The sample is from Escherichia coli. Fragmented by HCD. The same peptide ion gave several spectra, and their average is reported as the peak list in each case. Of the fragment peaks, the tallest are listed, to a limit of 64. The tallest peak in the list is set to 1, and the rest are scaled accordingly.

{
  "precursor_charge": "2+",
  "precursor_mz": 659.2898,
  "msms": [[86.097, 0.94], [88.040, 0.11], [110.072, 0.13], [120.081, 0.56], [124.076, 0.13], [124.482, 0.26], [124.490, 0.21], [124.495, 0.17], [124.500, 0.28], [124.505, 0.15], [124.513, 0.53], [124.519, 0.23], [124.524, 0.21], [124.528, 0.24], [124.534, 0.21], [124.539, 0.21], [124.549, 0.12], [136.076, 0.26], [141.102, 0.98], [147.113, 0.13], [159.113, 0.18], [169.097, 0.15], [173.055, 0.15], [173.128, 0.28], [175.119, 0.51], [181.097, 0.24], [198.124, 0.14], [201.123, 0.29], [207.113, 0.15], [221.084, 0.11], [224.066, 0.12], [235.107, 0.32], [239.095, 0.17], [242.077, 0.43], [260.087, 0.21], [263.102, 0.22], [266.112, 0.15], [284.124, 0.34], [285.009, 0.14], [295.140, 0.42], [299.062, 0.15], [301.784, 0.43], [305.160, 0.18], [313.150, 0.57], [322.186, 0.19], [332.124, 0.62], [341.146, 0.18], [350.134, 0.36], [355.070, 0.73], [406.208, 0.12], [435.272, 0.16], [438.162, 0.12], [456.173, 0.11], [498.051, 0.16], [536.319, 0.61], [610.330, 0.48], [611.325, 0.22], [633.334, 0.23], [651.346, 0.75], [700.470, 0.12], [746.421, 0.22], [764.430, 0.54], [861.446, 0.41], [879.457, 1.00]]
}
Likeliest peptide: DGS(ph)VDIDTLFR
Confidence: 0.99
Competing matches: n/a
Modifications: phosphorylation on S3
Formula: C53H85N14O23P
Source protein: 5-methyltetrahydropteroyltriglutamate--homocysteine methyltransferase (metE, P25665)
Protein positions: 88-98
Residues the ladder does not order: D1-G2, S3-V4
Annotated peaks: 175.119 y1, 322.186 y2, 435.272 y3, 536.319 y4, 651.346 y5, 764.430 y6, 879.457 y7, 173.055 b2, 305.160 y2-NH3, 633.334 y5-H2O, 746.421 y6-H2O, 861.446 y7-H2O, 242.077 b3-H3PO4, 341.146 b4-H3PO4, 456.173 b5-H3PO4, 88.040 a1, 86.097 immonium L/I, 120.081 immonium F